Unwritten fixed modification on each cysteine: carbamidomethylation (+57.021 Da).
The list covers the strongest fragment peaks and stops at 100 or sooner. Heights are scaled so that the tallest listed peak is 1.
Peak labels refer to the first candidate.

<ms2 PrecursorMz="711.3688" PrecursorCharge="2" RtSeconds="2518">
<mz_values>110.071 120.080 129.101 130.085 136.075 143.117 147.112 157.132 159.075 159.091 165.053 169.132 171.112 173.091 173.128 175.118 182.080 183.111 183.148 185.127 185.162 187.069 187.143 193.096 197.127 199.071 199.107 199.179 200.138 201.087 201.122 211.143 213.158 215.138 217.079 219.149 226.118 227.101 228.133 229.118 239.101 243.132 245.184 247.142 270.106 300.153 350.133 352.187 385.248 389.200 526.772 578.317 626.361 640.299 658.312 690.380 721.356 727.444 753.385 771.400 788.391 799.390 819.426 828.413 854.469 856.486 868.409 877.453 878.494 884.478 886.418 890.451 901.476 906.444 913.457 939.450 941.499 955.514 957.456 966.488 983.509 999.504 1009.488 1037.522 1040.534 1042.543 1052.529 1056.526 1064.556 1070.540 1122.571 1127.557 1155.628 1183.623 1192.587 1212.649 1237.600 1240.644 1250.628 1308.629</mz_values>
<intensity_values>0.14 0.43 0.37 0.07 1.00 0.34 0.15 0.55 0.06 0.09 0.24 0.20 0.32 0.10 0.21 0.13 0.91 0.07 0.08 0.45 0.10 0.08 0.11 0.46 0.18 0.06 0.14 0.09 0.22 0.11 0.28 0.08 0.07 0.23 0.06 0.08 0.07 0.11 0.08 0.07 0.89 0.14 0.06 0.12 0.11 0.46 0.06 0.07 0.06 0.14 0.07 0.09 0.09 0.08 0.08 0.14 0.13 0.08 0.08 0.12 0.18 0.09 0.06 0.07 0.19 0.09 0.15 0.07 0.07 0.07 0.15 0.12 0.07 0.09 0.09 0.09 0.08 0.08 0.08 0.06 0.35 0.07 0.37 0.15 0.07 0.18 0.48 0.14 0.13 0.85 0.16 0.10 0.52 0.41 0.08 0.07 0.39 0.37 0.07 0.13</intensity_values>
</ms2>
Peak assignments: 182.080 y1 +Y, 239.101 y2 +G, 352.187 y3 +L, 1009.488 y9, 1122.571 y10 +I, 1237.600 y11 +D, 1308.629 y12 +A, 185.127 b2 +LA, 300.153 b3 +D, 626.361 b6 +IGR, 854.469 b8 +VE, 983.509 b9 +E, 1070.540 b10 +S, 1183.623 b11 +L, 1240.644 b12 +G, 966.488 b9-NH3, 1052.529 b10-H2O, 526.772 b10-H2O(2+), 157.132 a2, 955.514 a9, 1042.543 a10, 1155.628 a11, 1212.649 a12, 143.117 int(IG-CO), 159.075 int(AD-CO), 171.112 int(IG), 173.128 int(SL-CO), 183.111 int(SL-H2O), 187.069 int(AD), 199.071 int(ES-H2O), 201.122 int(SL), 217.079 int(ES), 229.118 int(DI), 136.075 Imm-Y
Peptide matches:
#1 LADIGRVEESLGY	99%
Modified residues: none | Formula: C62H100N16O22 | Precursor mass error: +2.3 ppm | Cleavage: one end was not made by the enzyme | Order not fixed by the main ion series: G5-R6, V7-E8

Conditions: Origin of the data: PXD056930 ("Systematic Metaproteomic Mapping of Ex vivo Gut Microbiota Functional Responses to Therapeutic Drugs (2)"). The sample: organism: human gut metagenome; material: feces (ex vivo cultured gut microbiota). Protease used: trypsin. The mass spectrometer used was Orbitrap Exploris 480, with HCD as the fragmentation method.